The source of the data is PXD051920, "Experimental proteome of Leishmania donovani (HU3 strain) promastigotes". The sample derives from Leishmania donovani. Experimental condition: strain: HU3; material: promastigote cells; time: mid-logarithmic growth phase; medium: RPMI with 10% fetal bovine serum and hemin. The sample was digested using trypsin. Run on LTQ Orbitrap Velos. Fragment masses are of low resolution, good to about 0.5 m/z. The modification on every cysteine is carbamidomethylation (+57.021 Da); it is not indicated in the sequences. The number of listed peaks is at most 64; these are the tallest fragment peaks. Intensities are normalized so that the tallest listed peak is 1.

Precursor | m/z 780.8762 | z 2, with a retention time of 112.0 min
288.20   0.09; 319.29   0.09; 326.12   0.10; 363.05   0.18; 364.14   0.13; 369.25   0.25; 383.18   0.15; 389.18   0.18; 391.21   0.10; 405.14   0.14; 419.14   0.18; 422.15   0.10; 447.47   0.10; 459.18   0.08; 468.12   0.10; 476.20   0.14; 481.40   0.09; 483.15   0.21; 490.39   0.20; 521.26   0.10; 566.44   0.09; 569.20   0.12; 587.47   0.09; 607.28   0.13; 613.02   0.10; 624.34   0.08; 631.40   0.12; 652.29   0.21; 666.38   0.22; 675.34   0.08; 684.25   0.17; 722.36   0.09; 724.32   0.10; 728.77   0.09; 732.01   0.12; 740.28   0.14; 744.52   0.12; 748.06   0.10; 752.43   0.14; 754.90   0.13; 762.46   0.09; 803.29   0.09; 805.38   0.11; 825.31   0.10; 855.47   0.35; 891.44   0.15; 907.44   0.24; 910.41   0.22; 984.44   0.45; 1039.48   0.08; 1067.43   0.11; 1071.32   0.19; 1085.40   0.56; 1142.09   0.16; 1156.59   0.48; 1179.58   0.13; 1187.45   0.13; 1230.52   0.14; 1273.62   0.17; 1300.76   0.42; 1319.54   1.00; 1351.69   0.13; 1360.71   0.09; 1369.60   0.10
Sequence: IQYATEDSYAMIR (confidence 0.99)
Modifications: none
Formula: C68H105N17O23S
Calculated mass: 1559.7290 Da
Cleavages seen: 10 of 12
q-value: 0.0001
Peak annotations:
1319.54  y(11)
1085.40  y(9)
1156.59  y(10)
984.44  y(8)
855.47  y(7)
490.39  y(4)
1071.32  b(9)
419.14  y(3)
1273.62  b(11)
740.28  y(6)
405.14  b(3)
476.20  b(4)
1067.43  y(9)-H2O
1369.60  b(12)-NH3
724.32  y(12)^2
803.29  b(7)-H2O
288.20  y(2)
459.18  b(4)-NH3